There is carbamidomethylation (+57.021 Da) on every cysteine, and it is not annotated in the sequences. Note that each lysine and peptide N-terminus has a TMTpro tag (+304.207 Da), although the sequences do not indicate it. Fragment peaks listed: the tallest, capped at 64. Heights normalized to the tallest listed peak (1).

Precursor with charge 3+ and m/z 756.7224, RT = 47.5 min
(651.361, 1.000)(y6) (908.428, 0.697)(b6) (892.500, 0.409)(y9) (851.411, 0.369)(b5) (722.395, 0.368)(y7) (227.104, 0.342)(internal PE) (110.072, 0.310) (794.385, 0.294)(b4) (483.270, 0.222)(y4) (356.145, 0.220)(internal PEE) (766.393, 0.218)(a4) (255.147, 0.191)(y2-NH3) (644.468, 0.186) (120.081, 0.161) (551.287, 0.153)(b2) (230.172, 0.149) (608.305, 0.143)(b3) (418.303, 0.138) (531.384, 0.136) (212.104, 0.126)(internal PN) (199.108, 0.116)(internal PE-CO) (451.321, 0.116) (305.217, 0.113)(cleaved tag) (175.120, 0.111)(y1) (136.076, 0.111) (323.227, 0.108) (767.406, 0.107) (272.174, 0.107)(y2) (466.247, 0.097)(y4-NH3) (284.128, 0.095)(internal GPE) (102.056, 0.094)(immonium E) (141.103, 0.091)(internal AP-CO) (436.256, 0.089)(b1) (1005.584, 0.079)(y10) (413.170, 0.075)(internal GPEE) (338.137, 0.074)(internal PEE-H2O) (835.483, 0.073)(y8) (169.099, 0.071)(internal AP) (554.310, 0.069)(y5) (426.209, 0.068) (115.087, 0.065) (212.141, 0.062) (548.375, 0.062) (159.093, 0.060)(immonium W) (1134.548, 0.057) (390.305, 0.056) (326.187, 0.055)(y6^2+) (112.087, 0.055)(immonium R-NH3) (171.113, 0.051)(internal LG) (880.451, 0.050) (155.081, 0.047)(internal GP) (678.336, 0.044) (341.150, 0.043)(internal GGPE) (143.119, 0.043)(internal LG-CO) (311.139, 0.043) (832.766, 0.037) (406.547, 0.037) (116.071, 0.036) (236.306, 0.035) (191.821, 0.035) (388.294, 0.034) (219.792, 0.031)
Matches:
1. MDGWGGPEELGLAPAPNPR (almost certain)
Modified residues: only the fixed ones
Cleavages seen: 15 of 18
Protein's organism: Mus musculus
Residues whose order the peaks leave open: P7-E9, P16-N17

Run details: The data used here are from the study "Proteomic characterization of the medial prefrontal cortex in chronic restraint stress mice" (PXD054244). The sample analysed here came from Mus musculus. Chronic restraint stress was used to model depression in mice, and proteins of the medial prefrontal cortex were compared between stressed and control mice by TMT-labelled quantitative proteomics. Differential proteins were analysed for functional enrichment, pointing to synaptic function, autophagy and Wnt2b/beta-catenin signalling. Sample conditions: material: medial prefrontal cortex. For digestion, trypsin was used. Instrument of acquisition: Orbitrap Fusion Lumos.